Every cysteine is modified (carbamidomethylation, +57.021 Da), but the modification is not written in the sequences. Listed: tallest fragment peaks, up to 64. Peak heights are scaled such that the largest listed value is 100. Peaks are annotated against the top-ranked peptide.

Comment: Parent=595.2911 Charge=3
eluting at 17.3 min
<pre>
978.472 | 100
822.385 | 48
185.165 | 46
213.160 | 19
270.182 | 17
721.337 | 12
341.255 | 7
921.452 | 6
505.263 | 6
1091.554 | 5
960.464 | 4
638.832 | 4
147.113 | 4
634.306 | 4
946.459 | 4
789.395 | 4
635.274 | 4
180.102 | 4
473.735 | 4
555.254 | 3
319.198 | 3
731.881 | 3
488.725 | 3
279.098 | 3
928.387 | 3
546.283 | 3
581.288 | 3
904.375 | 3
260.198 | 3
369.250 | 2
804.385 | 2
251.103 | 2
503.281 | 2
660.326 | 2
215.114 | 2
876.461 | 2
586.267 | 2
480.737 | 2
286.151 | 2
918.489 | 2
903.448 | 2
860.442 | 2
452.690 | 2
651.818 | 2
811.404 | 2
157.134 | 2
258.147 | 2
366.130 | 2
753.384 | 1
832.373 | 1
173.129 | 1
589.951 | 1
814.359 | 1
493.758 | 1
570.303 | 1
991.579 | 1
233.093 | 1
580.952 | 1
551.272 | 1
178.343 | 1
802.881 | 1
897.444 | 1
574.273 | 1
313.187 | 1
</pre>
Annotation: -
Interpretation: unassigned

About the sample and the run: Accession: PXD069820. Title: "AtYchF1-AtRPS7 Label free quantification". Biological source: Arabidopsis thaliana. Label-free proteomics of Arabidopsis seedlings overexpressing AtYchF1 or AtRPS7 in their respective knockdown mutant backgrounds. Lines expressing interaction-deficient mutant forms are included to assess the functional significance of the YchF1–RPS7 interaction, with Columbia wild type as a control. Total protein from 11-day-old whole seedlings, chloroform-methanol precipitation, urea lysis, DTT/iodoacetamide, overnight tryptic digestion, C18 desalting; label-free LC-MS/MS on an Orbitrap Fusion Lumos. Sample details: material: whole seedlings; time: 11 days old. Digestion protease: trypsin. Acquisition: HCD on Orbitrap Fusion Lumos.